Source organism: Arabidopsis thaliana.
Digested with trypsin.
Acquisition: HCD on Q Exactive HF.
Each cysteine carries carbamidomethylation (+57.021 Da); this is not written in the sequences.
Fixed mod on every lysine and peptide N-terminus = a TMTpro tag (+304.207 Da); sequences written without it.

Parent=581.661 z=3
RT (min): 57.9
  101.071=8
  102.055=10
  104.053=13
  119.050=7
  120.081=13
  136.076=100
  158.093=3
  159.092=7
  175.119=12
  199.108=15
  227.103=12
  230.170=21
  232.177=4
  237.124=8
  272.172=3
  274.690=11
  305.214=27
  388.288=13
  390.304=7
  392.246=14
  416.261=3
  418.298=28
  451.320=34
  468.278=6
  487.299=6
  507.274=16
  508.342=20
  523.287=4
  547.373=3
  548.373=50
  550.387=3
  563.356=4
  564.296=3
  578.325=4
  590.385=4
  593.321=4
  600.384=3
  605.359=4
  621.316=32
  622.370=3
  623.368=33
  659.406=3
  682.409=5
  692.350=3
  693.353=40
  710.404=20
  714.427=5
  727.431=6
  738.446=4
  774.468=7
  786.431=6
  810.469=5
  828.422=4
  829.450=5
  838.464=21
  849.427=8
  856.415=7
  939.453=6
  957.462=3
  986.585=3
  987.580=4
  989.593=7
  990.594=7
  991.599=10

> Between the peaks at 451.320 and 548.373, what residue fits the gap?
Subtraction gives 97.053, which matches the residue mass of proline (P) (97.053).

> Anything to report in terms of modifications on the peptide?
No, none.

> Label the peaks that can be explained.
101.071 = Q immonium, 102.055 = E immonium, 104.053 = M immonium, 136.076 = Y immonium, 274.690 = y_2 2+, 305.214 = tag ion, 390.304 = a_1, 418.298 = b_1, 451.320 = y_1, 548.373 = y_2, 563.356 = b_2-H2O, 659.406 = y_3-H2O, 682.409 = a_3, 710.404 = b_3, 774.468 = y_4, 810.469 = a_4, 838.464 = b_4

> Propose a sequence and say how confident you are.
{"LYEQMPEPK": "very strong, 98%"}
Probably co-isolated: SDNIDLTKDNLALQR (4+), giving 175.119 = y_1, 416.261 = y_3, 487.299 = y_4, 507.274 = b_2, 600.384 = y_5, 621.316 = b_3, 714.427 = y_6, 829.450 = y_7, 849.427 = b_5